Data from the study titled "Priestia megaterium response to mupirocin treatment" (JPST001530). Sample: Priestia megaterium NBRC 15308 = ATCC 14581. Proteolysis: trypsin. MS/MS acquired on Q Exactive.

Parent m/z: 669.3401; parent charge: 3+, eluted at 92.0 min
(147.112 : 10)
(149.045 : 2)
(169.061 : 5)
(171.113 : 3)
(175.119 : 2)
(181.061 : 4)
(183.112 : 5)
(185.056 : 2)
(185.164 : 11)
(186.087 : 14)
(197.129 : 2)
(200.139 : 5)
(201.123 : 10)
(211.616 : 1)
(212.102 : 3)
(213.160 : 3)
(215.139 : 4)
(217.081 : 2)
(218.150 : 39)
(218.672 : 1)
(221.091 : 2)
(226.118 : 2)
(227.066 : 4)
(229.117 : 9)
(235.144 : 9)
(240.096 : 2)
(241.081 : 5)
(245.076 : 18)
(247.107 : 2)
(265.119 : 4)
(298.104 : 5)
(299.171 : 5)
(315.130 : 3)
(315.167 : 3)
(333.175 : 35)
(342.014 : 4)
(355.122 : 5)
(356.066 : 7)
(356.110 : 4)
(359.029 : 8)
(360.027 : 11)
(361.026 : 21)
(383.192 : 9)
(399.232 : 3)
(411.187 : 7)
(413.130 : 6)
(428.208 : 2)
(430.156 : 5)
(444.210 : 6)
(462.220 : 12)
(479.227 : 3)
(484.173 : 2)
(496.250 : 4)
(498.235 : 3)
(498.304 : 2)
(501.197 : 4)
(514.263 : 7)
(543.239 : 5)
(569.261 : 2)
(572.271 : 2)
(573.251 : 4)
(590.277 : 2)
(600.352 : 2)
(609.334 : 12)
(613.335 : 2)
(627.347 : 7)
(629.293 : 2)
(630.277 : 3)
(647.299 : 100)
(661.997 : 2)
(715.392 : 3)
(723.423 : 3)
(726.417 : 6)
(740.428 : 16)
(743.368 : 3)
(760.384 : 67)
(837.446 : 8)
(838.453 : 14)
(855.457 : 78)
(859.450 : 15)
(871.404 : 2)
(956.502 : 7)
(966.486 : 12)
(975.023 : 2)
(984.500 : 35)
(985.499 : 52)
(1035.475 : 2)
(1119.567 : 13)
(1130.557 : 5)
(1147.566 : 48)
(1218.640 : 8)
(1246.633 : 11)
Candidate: EIRDILDEYVIGQEDAK (high, 99%)
Mods: none; Molecular formula: C87H140N22O32; Calculated monoisotopic mass: 2005.0004 Da; Backbone bonds with an ion: 14 of 16; From protein: ATP-dependent Clp protease ATP-binding subunit ClpX (clpX, A0A0B6AP09); Location: 66-82; Neutral mass: 2004.998 Da; Residues the ladder does not order: E1-R3
Assignments: 147.112 y1 +K, 218.150 y2 +A, 333.175 y3 +D, 462.220 y4 +E, 590.277 y5 +Q, 647.299 y6 +G, 760.384 y7 +I, 859.450 y8 +V, 399.232 b3 +EIR, 514.263 b4 +D, 627.347 b5 +I, 740.428 b6 +L, 855.457 b7 +D, 984.500 b8 +E, 1147.566 b9 +Y, 1246.633 b10 +V, 200.139 y2-18, 201.123 y2-17, 315.167 y3-18, 444.210 y4-18, 572.271 y5-18, 573.251 y5-17, 629.293 y6-18, 630.277 y6-17, 496.250 b4-18, 609.334 b5-18, 837.446 b7-18, 966.486 b8-18, 215.139 a2, 956.502 a8, 1119.567 a9, 1218.640 a10, 171.113 IG internal, 185.164 VI-28 internal, 186.087 GQ internal, 213.160 VI internal, 217.081 DE-28 internal, 227.066 DE-18 internal, 229.117 DI internal, 245.076 DE internal, 299.171 IGQ internal, 315.130 GQE internal, 430.156 GQED internal, 498.304 IRDI internal